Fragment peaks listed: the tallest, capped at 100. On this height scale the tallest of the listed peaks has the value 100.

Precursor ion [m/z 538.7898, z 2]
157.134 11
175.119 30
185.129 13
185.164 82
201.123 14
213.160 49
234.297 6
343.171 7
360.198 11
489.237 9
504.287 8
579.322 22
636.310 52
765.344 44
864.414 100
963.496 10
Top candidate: no confident match
Measured neutral mass: 1075.565 Da

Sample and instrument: Experimental condition: organism: Trichodesmium; material: colonies of mixed morphology; setting: open ocean surface, subtropical Atlantic; extract: SDS protein extract, tryptic digest. Cleaved with trypsin. Tandem mass spectra were obtained on Q Exactive HF.